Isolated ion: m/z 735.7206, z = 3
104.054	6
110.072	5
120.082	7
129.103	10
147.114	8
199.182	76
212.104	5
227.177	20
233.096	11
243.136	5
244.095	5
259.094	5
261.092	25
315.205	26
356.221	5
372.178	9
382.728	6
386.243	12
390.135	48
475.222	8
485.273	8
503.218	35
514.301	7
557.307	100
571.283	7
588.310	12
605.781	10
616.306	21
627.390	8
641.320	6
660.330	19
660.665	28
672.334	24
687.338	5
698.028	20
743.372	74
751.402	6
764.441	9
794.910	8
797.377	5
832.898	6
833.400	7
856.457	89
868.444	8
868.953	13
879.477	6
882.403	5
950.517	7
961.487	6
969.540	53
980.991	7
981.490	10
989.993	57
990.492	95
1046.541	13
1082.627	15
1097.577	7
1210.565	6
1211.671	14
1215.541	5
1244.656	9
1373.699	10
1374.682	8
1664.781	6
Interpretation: IIGGEFSKEFFADHLQAPAK
Estimated confidence: almost certain
Modifications: none; Elemental formula: C103H153N25O29; Intensity explained: 46%; Protein match: Uncharacterized protein (C3Y92_02595, A0A4P6HHE6); Position in protein: 315-334; Order not shown by the fragments: G4-E5, P18-A19
What each peak is:
104.054	6 ?
110.072	5 imm(H)
120.082	7 imm(F)
129.103	10 y1-H2O
147.114	8 y1
199.182	76 a2
212.104	5 ?
227.177	20 b2
233.096	11 ?
243.136	5 ?
244.095	5 int(GGE)
259.094	5 ?
261.092	25 ?
315.205	26 y3
356.221	5 ?
372.178	9 ?
382.728	6 y7 2+
386.243	12 y4
390.135	48 ?
475.222	8 ?
485.273	8 ?
503.218	35 ?
514.301	7 y5
557.307	100 ?
571.283	7 ?
588.310	12 ?
605.781	10 ?
616.306	21 ?
627.390	8 y6
641.320	6 y17 3+
660.330	19 y18 3+
660.665	28 y18 3+ 13C
672.334	24 ?
687.338	5 y12 2+
698.028	20 y19 3+
743.372	74 ?
751.402	6 y13 2+
764.441	9 y7
794.910	8 y14 2+
797.377	5 ?
832.898	6 ?
833.400	7 ?
856.457	89 ?
868.444	8 y15 2+
868.953	13 y15 2+ 13C
879.477	6 y8
882.403	5 ?
950.517	7 y9
961.487	6 b9
969.540	53 ?
980.991	7 y18-H2O 2+
981.490	10 y18-NH3 2+
989.993	57 y18 2+
990.492	95 y18 2+ 13C
1046.541	13 y19 2+
1082.627	15 ?
1097.577	7 y10
1210.565	6 ?
1211.671	14 ?
1215.541	5 ?
1244.656	9 y11
1373.699	10 y12
1374.682	8 ?
1664.781	6 ?
Likely interfering peptide: MEELLIADPEVGR, 2+, precursor 736.38. Ions: b2 (261.092), b3 (390.135), b4 (503.218), y5 (557.307), b5 (616.306), y6 (672.334), y7 (743.372), y8 (856.457), y9 (969.540), y10 (1082.627), y11 (1211.671)

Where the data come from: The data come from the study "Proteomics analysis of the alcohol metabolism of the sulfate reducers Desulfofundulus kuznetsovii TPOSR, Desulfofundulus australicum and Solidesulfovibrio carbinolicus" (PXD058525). The sample: material: cells; genotype: wild type; treatment: electron donor: methanol; dose: 20 mM; medium: sulfate basal medium with cobalt and vitamin B12; time: mid-exponential phase. Protease used: trypsin. Fragmentation: HCD; instrument: Orbitrap Exploris 480.